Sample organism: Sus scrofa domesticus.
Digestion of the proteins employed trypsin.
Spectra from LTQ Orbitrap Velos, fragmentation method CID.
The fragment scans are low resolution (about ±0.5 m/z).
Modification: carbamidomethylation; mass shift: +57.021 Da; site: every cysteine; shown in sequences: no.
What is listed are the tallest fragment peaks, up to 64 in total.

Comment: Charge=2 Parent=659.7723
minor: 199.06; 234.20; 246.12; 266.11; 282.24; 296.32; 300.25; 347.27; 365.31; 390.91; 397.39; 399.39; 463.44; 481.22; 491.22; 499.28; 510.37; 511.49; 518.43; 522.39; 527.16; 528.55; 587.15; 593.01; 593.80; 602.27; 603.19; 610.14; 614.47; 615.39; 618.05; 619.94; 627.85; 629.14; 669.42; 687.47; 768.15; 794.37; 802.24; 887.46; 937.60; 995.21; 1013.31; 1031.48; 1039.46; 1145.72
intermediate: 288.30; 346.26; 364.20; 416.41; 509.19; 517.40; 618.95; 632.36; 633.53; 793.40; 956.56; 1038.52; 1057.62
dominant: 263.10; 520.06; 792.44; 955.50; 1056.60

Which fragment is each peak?
ion	m/z
y2	288.30
y3	416.41
y4	517.40
y5	632.36
y6	792.44
y7	955.50
y8	1056.60
y9++	602.27
b2	263.10
b3	364.20
b4	527.16
b6	802.24
b8	1031.48
y3-NH3	399.39
y5-H2O	614.47
y7-H2O	937.60
y8-H2O	1038.52
y8-H2O++	520.06
b2-NH3	246.12
b3-H2O	346.26
b4-H2O	509.19
b5-H2O	669.42
b8-H2O	1013.31
b3 M+1	365.31
b4-H2O M+1	510.37
y4 M+1	518.43
y5 M+1	633.53
y6 M+1	793.40
y7 M+1	956.56
y8-H2O M+1	1039.46
y8 M+1	1057.62

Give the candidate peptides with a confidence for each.
DM[+15.9949]TYCDTQLR 99%

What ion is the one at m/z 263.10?
The peak at m/z 263.10 is assigned to b2, which represents the first 2 residues (DM), charge 1+.

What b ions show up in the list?
b2, b3, b4, b6 and b8.

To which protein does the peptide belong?
Cytosolic 5'-nucleotidase 1B (LOC100516797, A0A4X1U7R5), residues 476 to 485; it is shared, with other genes numbering 2.